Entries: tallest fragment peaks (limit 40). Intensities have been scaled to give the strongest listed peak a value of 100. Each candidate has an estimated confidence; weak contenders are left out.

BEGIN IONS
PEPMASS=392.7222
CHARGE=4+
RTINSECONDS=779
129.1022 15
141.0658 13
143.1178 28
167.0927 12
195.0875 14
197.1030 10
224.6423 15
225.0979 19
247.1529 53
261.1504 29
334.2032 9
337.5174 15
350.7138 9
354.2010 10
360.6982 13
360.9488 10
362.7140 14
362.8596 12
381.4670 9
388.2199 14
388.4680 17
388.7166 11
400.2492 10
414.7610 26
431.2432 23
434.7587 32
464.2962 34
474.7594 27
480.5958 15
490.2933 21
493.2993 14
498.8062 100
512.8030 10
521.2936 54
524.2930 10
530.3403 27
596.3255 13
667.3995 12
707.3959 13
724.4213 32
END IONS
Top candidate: (+57.02)-LRGHVSHGHGRIGK
Probability: 0.30
Competing matches: LRGH(+57.02)VSHGHGRIGK (confidence 0.10)
Neutral mass: 1566.860 Da
Peak assignments for the leading candidate: 129.10 [y1-H2O], 143.12 [a1], 261.15 [b4++], 334.20 [y6++], 354.20 [b6++], 362.71 [y7++], 388.22 [precursor-H2O++++], 388.47 [precursor-NH3++++], 388.72 [precursor-NH3++++ isotope], 431.24 [y8++], 474.76 [y9++], 493.30 [a4], 521.29 [b4], 524.29 [y10++], 530.34 [y5], 667.40 [y6], 707.40 [b6], 724.42 [y7]

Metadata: Species: Trichoplusia ni. Sample conditions: strain: High Five cells; material: purified recombinant human UBR4/KCMF1/CALM1 complex with copurified insect proteins; extract: HisTrap affinity and size-exclusion purification. Cleaved with trypsin. MS/MS on Orbitrap Exploris 480, fragmentation by HCD.